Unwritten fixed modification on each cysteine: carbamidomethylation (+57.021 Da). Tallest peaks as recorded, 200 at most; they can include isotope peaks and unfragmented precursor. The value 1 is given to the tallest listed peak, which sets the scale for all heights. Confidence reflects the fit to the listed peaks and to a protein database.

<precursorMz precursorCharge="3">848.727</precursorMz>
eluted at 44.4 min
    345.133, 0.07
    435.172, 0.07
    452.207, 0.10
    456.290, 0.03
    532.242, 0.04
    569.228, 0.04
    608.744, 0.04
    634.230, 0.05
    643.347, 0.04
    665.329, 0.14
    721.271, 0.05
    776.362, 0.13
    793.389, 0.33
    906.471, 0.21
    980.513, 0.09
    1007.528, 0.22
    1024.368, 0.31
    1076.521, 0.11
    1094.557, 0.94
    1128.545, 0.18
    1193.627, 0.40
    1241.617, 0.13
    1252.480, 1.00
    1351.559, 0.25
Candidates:
1) ASGESSDSSTDLDVVSTIQNVW[+3.9949]DK | 0.35
Peak assignments: 452.207: y3 | 634.230: b7 | 665.329: y5 | 721.271: b8 | 776.362: y6-17 | 793.389: y6 | 906.471: y7 | 1007.528: y8 | 1024.368: b11 | 1076.521: y9-18 | 1094.557: y9 | 1193.627: y10 | 1252.480: b13 | 1351.559: b14

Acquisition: Organism of origin: Arabidopsis thaliana. Sample conditions: strain: Col-0; time: 2.5 weeks growth; medium: soil, 16 hour photoperiod. Digestion enzyme: trypsin. Measured on Q Exactive.